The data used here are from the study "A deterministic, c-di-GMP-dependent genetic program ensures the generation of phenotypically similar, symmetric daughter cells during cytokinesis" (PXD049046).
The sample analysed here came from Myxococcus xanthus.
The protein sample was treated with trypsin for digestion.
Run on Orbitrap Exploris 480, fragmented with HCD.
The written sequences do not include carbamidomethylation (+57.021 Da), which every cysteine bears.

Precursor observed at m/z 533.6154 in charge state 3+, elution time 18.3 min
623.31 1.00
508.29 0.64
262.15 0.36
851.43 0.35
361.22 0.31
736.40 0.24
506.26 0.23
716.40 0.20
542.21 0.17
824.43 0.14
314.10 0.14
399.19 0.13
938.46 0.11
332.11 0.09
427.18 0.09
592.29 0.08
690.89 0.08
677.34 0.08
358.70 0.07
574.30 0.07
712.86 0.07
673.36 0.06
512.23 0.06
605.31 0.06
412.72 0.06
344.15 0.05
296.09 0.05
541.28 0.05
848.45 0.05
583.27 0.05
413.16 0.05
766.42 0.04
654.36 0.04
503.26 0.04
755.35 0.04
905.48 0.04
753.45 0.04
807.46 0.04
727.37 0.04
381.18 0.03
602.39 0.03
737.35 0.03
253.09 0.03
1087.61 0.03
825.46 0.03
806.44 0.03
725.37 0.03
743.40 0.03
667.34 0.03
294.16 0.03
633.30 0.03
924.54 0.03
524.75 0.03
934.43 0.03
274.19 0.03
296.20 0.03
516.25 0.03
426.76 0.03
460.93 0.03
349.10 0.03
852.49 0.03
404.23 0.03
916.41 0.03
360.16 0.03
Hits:
  SMGHVAATKPLPFDK (90%)
Formula: C72H115N19O20S | Error: -2.7 ppm | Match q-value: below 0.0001 | Taxon: Myxococcus xanthus
Identified fragments: 358.70 y6²⁺ | 413.16 b4 | 460.93 y13³⁺ | 506.26 y4 | 512.23 b5 | 583.27 b6 | 690.89 y13²⁺ | 716.40 y6 | 737.35 b8-H2O | 755.35 b8 | 1087.61 y10
Another precursor seems to contribute: ESDLDFVSR [z=2] - 262.15 y2 | 332.11 b3 | 361.22 y3 | 508.29 y4 | 623.31 y5 | 736.40 y6 | 851.43 y7 | 938.46 y8